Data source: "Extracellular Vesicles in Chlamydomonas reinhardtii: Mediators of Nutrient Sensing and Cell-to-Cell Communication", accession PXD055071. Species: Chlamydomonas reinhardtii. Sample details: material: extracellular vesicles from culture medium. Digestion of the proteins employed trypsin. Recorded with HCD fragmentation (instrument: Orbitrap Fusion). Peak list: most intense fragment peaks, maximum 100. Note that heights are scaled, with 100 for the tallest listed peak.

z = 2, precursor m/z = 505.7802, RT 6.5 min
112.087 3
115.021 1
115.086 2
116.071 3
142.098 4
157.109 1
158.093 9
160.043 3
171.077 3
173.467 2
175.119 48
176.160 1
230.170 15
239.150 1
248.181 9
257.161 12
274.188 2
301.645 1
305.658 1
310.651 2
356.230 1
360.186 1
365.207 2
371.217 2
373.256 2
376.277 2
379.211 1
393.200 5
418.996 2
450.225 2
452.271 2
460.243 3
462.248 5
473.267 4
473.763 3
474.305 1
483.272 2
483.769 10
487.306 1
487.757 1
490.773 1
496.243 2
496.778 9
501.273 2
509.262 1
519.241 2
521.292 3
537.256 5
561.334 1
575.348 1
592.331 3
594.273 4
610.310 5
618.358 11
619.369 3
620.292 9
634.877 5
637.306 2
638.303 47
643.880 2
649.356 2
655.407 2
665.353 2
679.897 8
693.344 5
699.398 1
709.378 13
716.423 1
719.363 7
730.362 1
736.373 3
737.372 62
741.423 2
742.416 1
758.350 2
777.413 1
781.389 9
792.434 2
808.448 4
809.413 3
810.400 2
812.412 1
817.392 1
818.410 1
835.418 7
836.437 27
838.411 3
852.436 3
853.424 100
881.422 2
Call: (tmt)-M(diox)GSTVVR [probable, 90%]
Chemical formula: C38[13C]4H76N11[15N]O14S; Error: +2.9 ppm; Share of listed intensity explained: 53%; Backbone bonds with an ion: 6 of 6; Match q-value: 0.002; Precursor neutral mass: 1009.546 Da; Stretches of unproven order: none
What each peak is: 112.09: imm R-NH3 | 157.11: y1-H2O | 158.09: y1-NH3 | 175.12: y1 | 230.17: whole tag | 257.16: y2-NH3 | 274.19: y2 | 356.23: y3-NH3 | 365.21: a1 | 373.26: y3 | 393.20: b1 | 450.23: b2 | 474.31: y4 | 496.78: parent-H2O(2+) | 509.26: a3 | 519.24: b3-H2O | 537.26: b3 | 561.33: y5 | 610.31: a4 | 618.36: y6 | 620.29: b4-H2O | 638.30: b4 | 709.38: a5 | 719.36: b5-H2O | 737.37: b5 | 808.45: a6 | 836.44: b6